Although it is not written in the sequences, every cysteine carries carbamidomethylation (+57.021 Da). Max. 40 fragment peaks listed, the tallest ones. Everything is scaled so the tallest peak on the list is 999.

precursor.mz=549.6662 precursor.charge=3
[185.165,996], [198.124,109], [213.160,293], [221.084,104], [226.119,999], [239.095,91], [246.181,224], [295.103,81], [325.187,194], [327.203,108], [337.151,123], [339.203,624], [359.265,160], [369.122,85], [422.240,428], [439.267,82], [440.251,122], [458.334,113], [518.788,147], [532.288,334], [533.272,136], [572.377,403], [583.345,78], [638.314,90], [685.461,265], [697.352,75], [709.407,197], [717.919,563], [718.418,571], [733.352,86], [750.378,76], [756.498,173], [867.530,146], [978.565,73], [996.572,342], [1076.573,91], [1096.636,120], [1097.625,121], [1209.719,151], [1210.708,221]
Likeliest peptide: VIPQLT(-h2o)QEAINVIVK (0.55); or VIPQLTQE(-h2o)AINVIVK (0.35)
Protein match: DNA replication licensing factor MCM3 (MCM3, P24279)
Protein positions: 667-681
Taxon: Saccharomyces cerevisiae
Identified fragments for the first candidate:
[185.165,996] a_2+, [198.124,109] int PQ-CO, [213.160,293] b_2+, [221.084,104] none, [226.119,999] int PQ, [239.095,91] none, [246.181,224] y_2+, [295.103,81] none, [325.187,194] int QLT(-h2o), [327.203,108] int INV, [337.151,123] none, [339.203,624] int IPQ, [359.265,160] y_3+, [369.122,85] none, [422.240,428] int PQLT(-h2o), [439.267,82] none, [440.251,122] none, [458.334,113] y_4+, [518.788,147] none, [532.288,334] none, [533.272,136] none, [572.377,403] y_5+, [583.345,78] none, [638.314,90] none, [685.461,265] y_6+, [697.352,75] none, [709.407,197] y_13-NH3++, [717.919,563] y_13++, [718.418,571] y_13++ M+1, [733.352,86] none, [750.378,76] none, [756.498,173] y_7+, [867.530,146] y_8-H2O+, [978.565,73] none, [996.572,342] y_9-NH3+, [1076.573,91] none, [1096.636,120] y_10+, [1097.625,121] none, [1209.719,151] y_11+, [1210.708,221] none

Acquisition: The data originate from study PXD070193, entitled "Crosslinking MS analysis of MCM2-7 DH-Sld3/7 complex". The material is from Saccharomyces cerevisiae. Conditions of this sample: run type: fraction series; material: purified MCM2-7 double hexamer-Sld3/Sld7 protein complex; treatment: BS3 crosslinking; dose: 5 mM BS3; extract: tryptic peptides, size exclusion enriched crosslinked peptides; fraction: SEC fraction 9. Protein cleavage by trypsin. Data were collected on Orbitrap Fusion Lumos.